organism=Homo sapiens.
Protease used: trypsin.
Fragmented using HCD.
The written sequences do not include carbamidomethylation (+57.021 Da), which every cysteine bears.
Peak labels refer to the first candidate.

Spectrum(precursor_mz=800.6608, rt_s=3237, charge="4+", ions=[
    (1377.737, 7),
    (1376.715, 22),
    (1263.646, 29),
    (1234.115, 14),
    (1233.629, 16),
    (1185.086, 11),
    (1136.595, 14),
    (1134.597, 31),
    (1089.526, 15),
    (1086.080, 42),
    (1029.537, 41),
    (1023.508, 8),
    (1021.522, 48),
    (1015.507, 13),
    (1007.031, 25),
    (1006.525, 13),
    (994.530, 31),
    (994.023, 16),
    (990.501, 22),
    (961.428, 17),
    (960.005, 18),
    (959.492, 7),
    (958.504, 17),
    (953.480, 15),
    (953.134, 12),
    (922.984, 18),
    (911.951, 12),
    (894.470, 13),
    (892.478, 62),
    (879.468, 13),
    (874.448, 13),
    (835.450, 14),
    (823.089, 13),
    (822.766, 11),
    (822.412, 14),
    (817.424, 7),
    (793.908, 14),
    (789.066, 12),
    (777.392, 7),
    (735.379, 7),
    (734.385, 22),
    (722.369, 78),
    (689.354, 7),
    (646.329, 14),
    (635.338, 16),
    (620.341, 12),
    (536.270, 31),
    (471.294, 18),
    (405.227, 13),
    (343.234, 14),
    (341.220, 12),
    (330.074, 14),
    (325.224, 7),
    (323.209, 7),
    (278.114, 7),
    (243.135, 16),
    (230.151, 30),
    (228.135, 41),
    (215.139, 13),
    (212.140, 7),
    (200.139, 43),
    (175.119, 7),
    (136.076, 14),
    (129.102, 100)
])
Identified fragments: y1 175.119, y3 405.227, y4 536.270, y5 635.338, y6 722.369, y7 835.450, y8 892.478, y9 1021.522, y10 1134.597, y11 1263.646, y12 1376.715, y22^3 822.412, y26^3 990.501, b2 230.151, b3 343.234, b5 620.341, b6 734.385, b16^2 911.951, b2-18 212.140, b3-18 325.224, b17-18^2 959.492, internal-LN-28 200.139, internal-IE-28 215.139, internal-LN 228.135, internal-IE 243.135, internal-NY 278.114, internal-PPK 323.209, imm(Y) 136.076
Sequence: TKLNYNPPKDDGSTYKIELEGISVMVMR via the M+1 peak (confidence 90%)
Modifications: none
Monoisotopic mass: 3197.6101 Da
Bonds covered: 15 of 27
Protein: Gigaxonin (GAN, Q9H2C0)
Protein positions: 57-84
Protein's organism: Homo sapiens
Observed mass: 3198.614 Da (M+1 peak)